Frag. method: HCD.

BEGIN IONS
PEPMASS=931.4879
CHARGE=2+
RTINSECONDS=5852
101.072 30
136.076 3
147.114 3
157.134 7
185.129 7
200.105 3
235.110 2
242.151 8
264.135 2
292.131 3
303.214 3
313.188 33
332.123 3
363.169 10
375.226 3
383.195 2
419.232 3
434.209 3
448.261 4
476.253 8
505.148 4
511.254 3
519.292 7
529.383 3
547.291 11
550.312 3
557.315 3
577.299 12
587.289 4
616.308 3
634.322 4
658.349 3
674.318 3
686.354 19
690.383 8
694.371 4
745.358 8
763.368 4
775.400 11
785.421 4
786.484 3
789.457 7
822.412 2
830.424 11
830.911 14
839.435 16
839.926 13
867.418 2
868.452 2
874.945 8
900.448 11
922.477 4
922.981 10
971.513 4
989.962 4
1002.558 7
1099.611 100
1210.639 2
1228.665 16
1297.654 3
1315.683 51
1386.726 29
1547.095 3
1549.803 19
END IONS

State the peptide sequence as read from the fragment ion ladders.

The precursor at m/z 931.4879, charge 2+, has a neutral mass of 1860.961 Da.

y series, reading in from the C-terminus, initial value water plus a proton (19.018):
y1 147.114: +128.096 = K
y2 303.214: +156.100 = R
y4 529.383: +226.169 = a gap consistent with L/I + L/I
y6 786.484: +257.101 = a mass that would fit A + W, or C(+57.02) + P, or E + Q
y8 1002.558: +216.074 = a mass that would fit D + T, or E + S
y9 1099.611: +97.053 = P
y10 1228.665: +129.054 = E
y11 1315.683: +87.018 = S
y12 1386.726: +71.043 = A
y13 1549.803: +163.077 = Y
What is left from the last y ion to MH+: 312.17 = an unassigned stretch

The b-ion series, read from the N-terminus, with a start of 1.007 (one proton):
b2 185.129: +184.122 = a mass that would fit A + L/I
b3 313.188: +128.059 = Q
b4 476.253: +163.065 = Y
b5 547.291: +71.038 = A
b6 634.322: +87.031 = S
b7 763.368: +129.046 = E

From these steps alone: [gap 184.122]QYASEP[gap 216.074][gap 257.101][gap 226.169]RK.

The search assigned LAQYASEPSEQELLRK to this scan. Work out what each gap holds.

LA accounts for the 184.122 gap (calc. 184.121).
SE accounts for the 216.074 gap (calc. 216.075).
QE accounts for the 257.101 gap (calc. 257.101).
LL accounts for the 226.169 gap (calc. 226.168).
The peptide's calculated mass is 1860.958 Da.

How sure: very strong
Ion assignments:
mz,ion
101.07,Q immonium
136.08,Y immonium
147.11,y1
157.13,a2
185.13,b2
200.11,internal AQ
235.11,internal YA
264.14,internal QY-CO
292.13,internal QY
303.21,y2
313.19,b3
363.17,internal AQY
448.26,a4
476.25,b4
519.29,a5
529.38,y4
547.29,b5
550.31,y9++
616.31,b6-H2O
634.32,b6
658.35,y11++
745.36,b7-H2O
763.37,b7
775.40,y13++
786.48,y6
830.42,y14-H2O++
830.91,y14-NH3++
839.44,y14++
874.95,y15++
922.48,prec-H2O++
922.98,prec-NH3++
1002.56,y8
1099.61,y9
1210.64,y10-H2O
1228.67,y10
1315.68,y11
1386.73,y12
1549.80,y13